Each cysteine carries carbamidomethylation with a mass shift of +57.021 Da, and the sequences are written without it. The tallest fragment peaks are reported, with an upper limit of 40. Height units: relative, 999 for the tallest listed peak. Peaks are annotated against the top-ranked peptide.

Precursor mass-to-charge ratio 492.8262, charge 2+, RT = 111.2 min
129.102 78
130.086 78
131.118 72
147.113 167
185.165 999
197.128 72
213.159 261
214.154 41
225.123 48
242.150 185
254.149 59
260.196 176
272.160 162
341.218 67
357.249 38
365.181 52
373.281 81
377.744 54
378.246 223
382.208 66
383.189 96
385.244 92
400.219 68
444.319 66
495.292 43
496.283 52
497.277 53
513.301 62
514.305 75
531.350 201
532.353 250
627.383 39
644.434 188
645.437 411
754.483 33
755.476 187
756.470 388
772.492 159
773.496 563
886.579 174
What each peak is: 129.102 -> y1-H2O; 130.086 -> y1-NH3; 147.113 -> y1; 185.165 -> a2; 213.159 -> b2; 214.154 -> internal LQ-CO; 242.150 -> internal LQ; 254.149 -> internal LSA-H2O; 260.196 -> y2; 272.160 -> internal LSA; 341.218 -> b3; 373.281 -> y3; 377.744 -> y7-H2O++; 385.244 -> internal LSAL; 400.219 -> internal QLSA; 444.319 -> y4; 531.350 -> y5; 644.434 -> y6; 754.483 -> y7-H2O; 772.492 -> y7
Candidate sequences:
  VLQLSALLK - almost certain
Error: -0.1 ppm
Share of listed intensity explained: 52%
Protein's organism: Trichoplusia ni
Observed mass: 983.638 Da
Cleavage: one end was not made by the enzyme
Stretches of unproven order: V1-L2

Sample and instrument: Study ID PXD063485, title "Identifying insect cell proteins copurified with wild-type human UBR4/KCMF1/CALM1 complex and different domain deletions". Sample source (organism): Trichoplusia ni. Sample details: strain: High Five cells; material: purified recombinant human UBR4/KCMF1/CALM1 complex with copurified insect proteins; extract: HisTrap affinity and size-exclusion purification. Proteins were digested with trypsin. Recorded with HCD fragmentation (instrument: Orbitrap Exploris 480).